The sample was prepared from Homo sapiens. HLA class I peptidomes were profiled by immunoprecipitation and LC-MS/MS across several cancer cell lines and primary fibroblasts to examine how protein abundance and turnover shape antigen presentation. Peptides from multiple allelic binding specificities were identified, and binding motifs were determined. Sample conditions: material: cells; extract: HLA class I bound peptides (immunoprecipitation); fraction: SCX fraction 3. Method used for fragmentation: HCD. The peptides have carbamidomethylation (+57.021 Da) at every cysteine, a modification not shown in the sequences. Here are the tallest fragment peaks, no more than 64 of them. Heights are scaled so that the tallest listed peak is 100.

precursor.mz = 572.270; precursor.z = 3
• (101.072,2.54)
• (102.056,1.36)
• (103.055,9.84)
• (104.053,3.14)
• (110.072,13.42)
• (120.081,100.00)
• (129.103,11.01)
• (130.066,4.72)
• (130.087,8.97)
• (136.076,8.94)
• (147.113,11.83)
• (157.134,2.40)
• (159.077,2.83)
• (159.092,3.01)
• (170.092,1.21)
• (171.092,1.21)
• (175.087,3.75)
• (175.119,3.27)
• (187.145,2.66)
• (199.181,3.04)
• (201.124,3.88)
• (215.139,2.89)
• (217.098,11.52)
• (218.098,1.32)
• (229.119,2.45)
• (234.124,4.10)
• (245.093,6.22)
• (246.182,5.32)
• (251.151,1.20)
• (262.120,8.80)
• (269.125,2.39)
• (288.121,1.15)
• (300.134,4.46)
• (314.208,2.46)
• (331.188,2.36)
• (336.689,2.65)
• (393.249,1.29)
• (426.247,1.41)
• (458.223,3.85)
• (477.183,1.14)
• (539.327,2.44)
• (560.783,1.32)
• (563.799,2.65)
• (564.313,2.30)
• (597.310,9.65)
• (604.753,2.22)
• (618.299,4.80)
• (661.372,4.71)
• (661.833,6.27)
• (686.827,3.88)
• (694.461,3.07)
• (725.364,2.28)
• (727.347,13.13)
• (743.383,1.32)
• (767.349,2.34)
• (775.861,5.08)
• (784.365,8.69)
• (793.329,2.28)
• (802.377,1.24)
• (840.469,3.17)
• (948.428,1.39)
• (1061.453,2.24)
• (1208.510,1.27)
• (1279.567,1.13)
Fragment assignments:
y1 +K	147.11
y2 +V	246.18
y3 +F	393.25
y5 +GN	564.31
y6 +P	661.37
y6^2	331.19
y10^2	597.31
y11^2 +E	661.83
y12^2 +M	727.35
y13^2 +N	784.37
b2 +FN	262.12
b10	1208.51
b10^2	604.75
y1-H2O	129.10
y1-NH3	130.09
b2-NH3	245.09
b13-H2O^2	775.86
a2	234.12
int NPG	269.13
E immonium	102.06
M immonium	104.05
F immonium	120.08
Rank 1: FNMEFRDNPGNFVK (near certain, 99%)
Mods: none
Theoretical neutral mass: 1713.7933 Da
Share of listed intensity explained: 61%
From protein: TRAF family member-associated NF-kappa-B activator (TANK, Q92844)
Protein positions: 269-282
Taxon: Homo sapiens
Precursor neutral mass: 1713.788 Da
Residues the ladder does not order: F5-N8